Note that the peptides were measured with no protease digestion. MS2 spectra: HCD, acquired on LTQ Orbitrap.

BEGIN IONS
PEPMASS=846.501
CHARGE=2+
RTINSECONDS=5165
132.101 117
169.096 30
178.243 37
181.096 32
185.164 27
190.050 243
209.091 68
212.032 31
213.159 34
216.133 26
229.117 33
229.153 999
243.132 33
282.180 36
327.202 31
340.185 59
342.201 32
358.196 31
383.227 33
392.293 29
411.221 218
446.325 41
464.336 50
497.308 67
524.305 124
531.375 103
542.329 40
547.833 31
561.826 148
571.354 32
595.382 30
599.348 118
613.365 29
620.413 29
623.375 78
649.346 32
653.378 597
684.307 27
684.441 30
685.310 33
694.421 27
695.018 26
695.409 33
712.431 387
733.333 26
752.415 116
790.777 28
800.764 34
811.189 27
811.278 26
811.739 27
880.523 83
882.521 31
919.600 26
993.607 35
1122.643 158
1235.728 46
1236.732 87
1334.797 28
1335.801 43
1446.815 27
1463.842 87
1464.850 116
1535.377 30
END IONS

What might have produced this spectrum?
* VASKNVIPALELVEPI (99%)

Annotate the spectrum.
[(132.101, "y1"), (229.153, "y2"), (358.196, "y3"), (599.348, "b6"), (712.431, "b7"), (880.523, "b9"), (993.607, "b10"), (497.308, "b10^2+"), (1122.643, "b11"), (561.826, "b11^2+"), (1235.728, "b12"), (1334.797, "b13"), (1463.842, "b14"), (340.185, "y3-H2O"), (694.421, "b7-H2O"), (695.409, "b7-NH3"), (1446.815, "b14-NH3"), (571.354, "a6"), (684.441, "a7"), (169.096, "int PA"), (185.164, "int VI-CO"), (213.159, "int VI"), (216.133, "int SK"), (229.117, "int VE"), (243.132, "int LE"), (282.180, "int IPA"), (327.202, "int NVI"), (342.201, "int ELV"), (411.221, "int PALE"), (524.305, "int PALEL"), (623.375, "int PALELV"), (1335.801, "b13 isotope"), (1464.850, "b14 isotope")]

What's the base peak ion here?
That peak, m/z 229.153, is y2: the last 2 residues (PI), charge 1+.

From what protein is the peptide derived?
Prosaposin (PSAP, P07602), residues 287 to 302.

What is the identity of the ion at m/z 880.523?
m/z 880.523 is due to b9, that is, the first 9 residues (VASKNVIPA), charge 1+.

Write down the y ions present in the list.
y1, y2 and y3.